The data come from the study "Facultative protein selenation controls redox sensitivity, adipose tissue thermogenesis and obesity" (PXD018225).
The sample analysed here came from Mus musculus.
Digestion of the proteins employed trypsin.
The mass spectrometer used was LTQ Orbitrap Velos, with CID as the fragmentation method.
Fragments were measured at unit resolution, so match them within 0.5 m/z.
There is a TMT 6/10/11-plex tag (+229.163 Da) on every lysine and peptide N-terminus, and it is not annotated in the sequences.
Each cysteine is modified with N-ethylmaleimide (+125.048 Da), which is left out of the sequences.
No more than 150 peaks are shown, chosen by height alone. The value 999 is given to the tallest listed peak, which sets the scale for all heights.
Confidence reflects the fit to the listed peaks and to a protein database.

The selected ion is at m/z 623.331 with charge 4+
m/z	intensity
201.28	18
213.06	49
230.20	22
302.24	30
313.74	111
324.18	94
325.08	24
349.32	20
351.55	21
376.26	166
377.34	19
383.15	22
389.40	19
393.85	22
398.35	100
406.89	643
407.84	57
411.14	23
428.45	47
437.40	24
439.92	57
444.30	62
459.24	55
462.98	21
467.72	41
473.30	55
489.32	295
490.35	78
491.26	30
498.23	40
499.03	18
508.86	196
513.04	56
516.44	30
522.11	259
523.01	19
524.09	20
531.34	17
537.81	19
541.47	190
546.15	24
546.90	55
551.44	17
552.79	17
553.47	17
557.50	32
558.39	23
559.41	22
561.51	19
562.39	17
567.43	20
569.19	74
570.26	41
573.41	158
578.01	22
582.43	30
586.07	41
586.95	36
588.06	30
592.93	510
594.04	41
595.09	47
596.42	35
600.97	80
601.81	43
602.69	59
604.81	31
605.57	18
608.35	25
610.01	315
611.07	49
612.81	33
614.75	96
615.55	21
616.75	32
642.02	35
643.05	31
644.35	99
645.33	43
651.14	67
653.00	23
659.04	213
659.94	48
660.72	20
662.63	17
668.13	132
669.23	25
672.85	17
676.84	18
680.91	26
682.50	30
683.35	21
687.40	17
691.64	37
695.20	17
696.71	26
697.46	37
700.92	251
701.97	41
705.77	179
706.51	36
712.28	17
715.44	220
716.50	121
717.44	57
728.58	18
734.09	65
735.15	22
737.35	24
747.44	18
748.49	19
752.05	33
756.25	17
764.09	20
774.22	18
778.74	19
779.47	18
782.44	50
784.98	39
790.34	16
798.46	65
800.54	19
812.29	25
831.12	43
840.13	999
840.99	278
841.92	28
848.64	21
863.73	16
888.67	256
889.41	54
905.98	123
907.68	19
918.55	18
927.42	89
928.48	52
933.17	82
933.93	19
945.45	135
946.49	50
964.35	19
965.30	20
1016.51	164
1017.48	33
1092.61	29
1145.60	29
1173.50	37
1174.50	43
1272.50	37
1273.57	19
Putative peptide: VDISAPDMDVHGPDWHLK (prob. 99%)
Mods: only the fixed ones; Intensity explained: 48%; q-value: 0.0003; From protein: AHNAK nucleoprotein (Ahnak, E9Q616); Measured neutral mass: 2489.295 Da; Residues the ladder does not order: V1-D2, I3-S4, P6-D7, M8-D9, G12-W15
Peak annotations:
ion	m/z
y3(2+)	313.74
y1	376.26
y1 isotope	377.34
y4(2+) or b6(2+)	406.89
b2	444.30
y2	489.32
y2 isotope	490.35
y11(3+)	522.11
y7(2+)	541.47
y13(3+)	592.93
y8(2+)	610.01
b4	644.35
b4 isotope	645.33
b16(3+)	668.13
b11(2+) or b17(3+)	705.77
b5	715.44
b5 isotope	716.50
y12(2+) or b14(2+)	840.13
y13(2+)	888.67
y5 or b7	927.42
b15(2+)	933.17
b9	1173.50
b10	1272.50
b10 isotope	1273.57